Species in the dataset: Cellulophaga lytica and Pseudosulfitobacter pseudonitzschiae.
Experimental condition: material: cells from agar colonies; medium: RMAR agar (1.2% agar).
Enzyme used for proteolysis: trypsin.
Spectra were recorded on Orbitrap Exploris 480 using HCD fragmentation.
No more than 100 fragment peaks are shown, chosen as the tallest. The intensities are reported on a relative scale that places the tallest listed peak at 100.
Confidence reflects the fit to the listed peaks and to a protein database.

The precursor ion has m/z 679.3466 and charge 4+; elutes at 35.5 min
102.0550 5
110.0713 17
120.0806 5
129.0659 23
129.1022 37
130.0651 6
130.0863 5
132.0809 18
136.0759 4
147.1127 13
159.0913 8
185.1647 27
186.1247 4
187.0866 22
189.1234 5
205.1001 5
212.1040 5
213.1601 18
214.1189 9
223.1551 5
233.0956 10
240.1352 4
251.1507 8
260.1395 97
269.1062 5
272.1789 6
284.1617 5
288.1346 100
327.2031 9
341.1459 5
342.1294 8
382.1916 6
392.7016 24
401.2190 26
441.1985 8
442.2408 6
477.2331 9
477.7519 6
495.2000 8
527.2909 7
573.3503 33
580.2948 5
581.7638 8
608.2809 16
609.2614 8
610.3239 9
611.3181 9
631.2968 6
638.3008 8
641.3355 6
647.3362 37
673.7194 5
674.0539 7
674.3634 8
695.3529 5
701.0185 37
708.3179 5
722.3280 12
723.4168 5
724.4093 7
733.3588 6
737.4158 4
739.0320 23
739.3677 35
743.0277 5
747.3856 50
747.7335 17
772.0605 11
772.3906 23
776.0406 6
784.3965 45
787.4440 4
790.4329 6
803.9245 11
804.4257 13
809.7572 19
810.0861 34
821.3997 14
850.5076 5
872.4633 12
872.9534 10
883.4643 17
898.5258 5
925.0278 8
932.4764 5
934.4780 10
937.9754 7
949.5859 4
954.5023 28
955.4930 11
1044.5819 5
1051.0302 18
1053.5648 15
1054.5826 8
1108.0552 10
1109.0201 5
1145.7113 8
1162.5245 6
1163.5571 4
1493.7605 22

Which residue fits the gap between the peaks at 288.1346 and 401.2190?
The peaks are 113.0844 apart, matching leucine or isoleucine (L/I) with residue mass 113.0841.

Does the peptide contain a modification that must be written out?
No.

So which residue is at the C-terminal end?
Lysine, written K.

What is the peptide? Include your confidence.
TWLVNPEMHIPDEVVAVHGISNEK
Assignment confidence: confident, 99%
Alternative assignments: none

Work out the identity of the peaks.
147.11 (y1), 477.23 (y4), 647.34 (y6), 784.40 (y7), 392.70 (y7(2+)), 883.46 (y8), 442.24 (y8(2+)), 954.50 (y9), 477.75 (y9(2+)), 1053.56 (y10), 527.29 (y10(2+)), 641.34 (y12(2+)), 1493.76 (y14), 747.39 (y14(2+)), 803.92 (y15(2+)), 872.46 (y16(2+)), 937.98 (y17(2+)), 1051.03 (y19(2+)), 701.02 (y19(3+)), 1108.06 (y20(2+)), 739.03 (y20(3+)), 772.06 (y21(3+)), 809.76 (y22(3+)), 288.13 (b2), 401.22 (b3), 611.32 (b10(2+)), 129.10 (y1-H2O), 130.09 (y1-NH3), 187.09 (y3-NH3(2+)), 260.14 (a2), 185.16 (internal LV-CO), 186.12 (internal VN-CO), 212.10 (internal NP), 213.16 (internal LV), 214.12 (internal VN), 223.16 (internal HI-CO), 251.15 (internal HI), 269.11 (internal MH), 327.20 (internal LVN), 341.15 (internal NPE), 342.13 (internal PDE), 382.19 (internal MHI), 441.20 (internal PDEV), 495.20 (internal PEMH), 102.06 (E immonium), 110.07 (H immonium), 159.09 (W immonium), 739.37 (y20(3+) iso1), 772.39 (y21(3+) iso1), 804.43 (y15(2+) iso1), 810.09 (y22(3+) iso1)

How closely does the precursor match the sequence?
The error is +1.4 ppm, given a calculated m/z of 679.3456.

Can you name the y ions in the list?
y1, y4, y6, y7, y8, y9, y10, y12, y14, y15, y16, y17, y19, y20, y21 and y22.

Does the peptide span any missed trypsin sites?
None present.

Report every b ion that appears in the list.
b2, b3 and b10.